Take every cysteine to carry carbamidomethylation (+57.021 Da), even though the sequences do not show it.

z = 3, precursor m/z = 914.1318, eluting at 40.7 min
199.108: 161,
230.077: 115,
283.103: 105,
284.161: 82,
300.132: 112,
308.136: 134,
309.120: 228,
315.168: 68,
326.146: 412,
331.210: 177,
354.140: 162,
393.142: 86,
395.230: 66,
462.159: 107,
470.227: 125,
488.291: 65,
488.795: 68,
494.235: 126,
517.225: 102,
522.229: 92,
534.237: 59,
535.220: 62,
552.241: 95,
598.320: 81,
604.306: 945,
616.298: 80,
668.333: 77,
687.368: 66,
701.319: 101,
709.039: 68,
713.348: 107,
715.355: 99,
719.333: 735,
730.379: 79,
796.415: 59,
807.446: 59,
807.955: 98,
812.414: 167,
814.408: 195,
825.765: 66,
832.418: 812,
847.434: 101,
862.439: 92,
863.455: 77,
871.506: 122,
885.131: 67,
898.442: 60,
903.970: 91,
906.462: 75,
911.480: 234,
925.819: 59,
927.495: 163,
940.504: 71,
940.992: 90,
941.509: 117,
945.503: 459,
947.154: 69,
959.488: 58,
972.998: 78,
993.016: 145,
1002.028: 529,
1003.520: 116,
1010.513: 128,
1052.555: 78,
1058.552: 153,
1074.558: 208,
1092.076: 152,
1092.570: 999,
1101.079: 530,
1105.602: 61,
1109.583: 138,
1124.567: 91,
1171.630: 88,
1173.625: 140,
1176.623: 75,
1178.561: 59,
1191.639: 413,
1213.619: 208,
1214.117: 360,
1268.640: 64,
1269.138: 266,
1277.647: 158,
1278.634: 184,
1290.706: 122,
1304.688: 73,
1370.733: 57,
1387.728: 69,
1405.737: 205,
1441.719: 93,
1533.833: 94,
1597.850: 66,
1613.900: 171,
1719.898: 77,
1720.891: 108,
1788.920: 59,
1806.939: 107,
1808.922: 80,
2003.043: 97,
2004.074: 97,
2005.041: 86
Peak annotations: 199.11 = int. PT, 283.10 = int. QN(-nh3)G, 284.16 = int. PVS, 315.17 = b3, 331.21 = y3, 354.14 = int. QN(-nh3)GA, 395.23 = int. PTPV, 470.23 = int. PVSGE, 522.23 = b6-H2O, 598.32 = int. PVSGEK, 604.31 = y6, 668.33 = b14 2+, 701.32 = y7-H2O, 719.33 = y7, 814.41 = y8-H2O, 832.42 = y8, 898.44 = b18 2+, 903.97 = y17 2+, 927.50 = y9-H2O, 945.50 = y9, 993.02 = y19-H2O 2+, 1002.03 = y19 2+, 1052.56 = y20 2+, 1074.56 = y10-H2O, 1092.08 = y21-H2O 2+, 1092.57 = y10, 1101.08 = y21 2+, 1173.63 = y11-H2O, 1191.64 = y11, 1213.62 = y24 2+, 1214.12 = y24 2+ 13C, 1268.64 = y25-H2O 2+, 1269.14 = y25-NH3 2+, 1277.65 = y25 2+, 1290.71 = y12, 1387.73 = y13-H2O, 1405.74 = y13, 1533.83 = y14, 1719.90 = y16, 1720.89 = y16 13C, 1788.92 = y17-H2O, 1806.94 = y17, 2003.04 = y19, 2005.04 = b20-NH3
Peptide: SVQN(-nh3)GAPTPVSGEKDVVFLIDGSEGVR
Conf.: 0.70
Next best: something unlisted, 0.30
Precursor neutral mass: 2739.374 Da

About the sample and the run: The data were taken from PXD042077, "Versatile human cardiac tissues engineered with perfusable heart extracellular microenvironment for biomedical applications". In terms of species, the sample is from Sus scrofa domesticus. The sample: material: decellularized heart extracellular matrix hydrogel. The proteins had been digested by trypsin. The mass spectrometer used was Q Exactive HF, with HCD as the fragmentation method.